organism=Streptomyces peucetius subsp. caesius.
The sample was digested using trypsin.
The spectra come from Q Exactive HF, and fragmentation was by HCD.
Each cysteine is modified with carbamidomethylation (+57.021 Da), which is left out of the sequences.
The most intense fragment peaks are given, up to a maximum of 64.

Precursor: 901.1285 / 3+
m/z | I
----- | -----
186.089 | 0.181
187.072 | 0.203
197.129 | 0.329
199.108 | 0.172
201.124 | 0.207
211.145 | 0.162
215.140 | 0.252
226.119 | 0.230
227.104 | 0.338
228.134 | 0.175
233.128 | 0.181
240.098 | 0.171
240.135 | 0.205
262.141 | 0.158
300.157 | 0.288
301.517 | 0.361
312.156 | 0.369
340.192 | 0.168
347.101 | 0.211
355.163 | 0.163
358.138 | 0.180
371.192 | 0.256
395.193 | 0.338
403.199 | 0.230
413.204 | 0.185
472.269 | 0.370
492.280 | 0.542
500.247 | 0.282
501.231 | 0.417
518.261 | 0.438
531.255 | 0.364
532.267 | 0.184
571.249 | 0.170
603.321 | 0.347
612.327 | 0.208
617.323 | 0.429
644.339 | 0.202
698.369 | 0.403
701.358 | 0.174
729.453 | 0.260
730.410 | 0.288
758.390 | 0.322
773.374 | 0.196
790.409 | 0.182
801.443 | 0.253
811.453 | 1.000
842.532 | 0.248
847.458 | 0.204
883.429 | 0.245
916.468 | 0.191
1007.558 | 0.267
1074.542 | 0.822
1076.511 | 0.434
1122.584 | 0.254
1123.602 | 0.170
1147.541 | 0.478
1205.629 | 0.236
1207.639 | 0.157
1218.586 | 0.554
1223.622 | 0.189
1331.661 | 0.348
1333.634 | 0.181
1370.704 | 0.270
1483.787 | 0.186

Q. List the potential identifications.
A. RLAMPELPVDTFIAACDALVQQDK, probability 99%

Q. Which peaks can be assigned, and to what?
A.
187.072: int DA
197.129: int PV
199.108: int PE-CO
211.145: int LP
227.104: int PE
228.134: int VQ
262.141: y2
300.157: y5-H2O++
312.156: int PVD
347.101: int ACD
413.204: int PVDT
472.269: b4
500.247: y4-H2O
501.231: y4-NH3
518.261: y4
603.321: b11-H2O++
612.327: b11++
617.323: y5
698.369: b6
730.410: y6
790.409: y14++
801.443: y7
811.453: b7
916.468: y8
1007.558: b9
1076.511: y9
1122.584: b10
1147.541: y10
1205.629: b11-H2O
1218.586: y11
1223.622: b11
1331.661: y12
1370.704: b12
1483.787: b13